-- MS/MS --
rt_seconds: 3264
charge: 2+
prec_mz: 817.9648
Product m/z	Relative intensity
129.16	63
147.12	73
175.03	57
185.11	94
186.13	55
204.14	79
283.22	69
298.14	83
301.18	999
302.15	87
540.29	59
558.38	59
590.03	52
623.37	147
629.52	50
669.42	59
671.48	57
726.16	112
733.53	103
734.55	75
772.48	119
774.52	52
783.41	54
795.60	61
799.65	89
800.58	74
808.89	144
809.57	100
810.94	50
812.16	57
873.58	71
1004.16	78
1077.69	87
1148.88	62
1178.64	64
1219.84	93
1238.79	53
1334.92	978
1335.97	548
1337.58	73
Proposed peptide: ALLVELRGPGAAADPGK
Match confidence: confident
Chemical formula: C72H123N21O22; Theoretical neutral mass: 1633.9152 Da; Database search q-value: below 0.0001; Species: Toxoplasma gondii; Neutral mass: 1633.915 Da
Peak annotations:
129.16 y_1-H2O
147.12 y_1
185.11 b_2
204.14 y_2
283.22 y_3-H2O
298.14 b_3
301.18 y_3
540.29 y_6-H2O
558.38 y_6
629.52 y_7
726.16 y_15(2+)
783.41 y_9
795.60 b_7
808.89 p-H2O(2+)
1077.69 b_11
1219.84 b_13
1238.79 y_13
1334.92 b_14
1335.97 b_14 iso1
1337.58 y_14

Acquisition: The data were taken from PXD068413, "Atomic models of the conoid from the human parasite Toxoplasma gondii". Organism: Toxoplasma gondii. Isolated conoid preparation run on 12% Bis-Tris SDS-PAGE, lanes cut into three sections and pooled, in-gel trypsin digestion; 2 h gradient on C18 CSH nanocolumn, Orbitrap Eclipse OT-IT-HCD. The proteins were cleaved with trypsin. Analysis was carried out on Orbitrap Eclipse. Fragment m/z values are accurate only to about 0.5.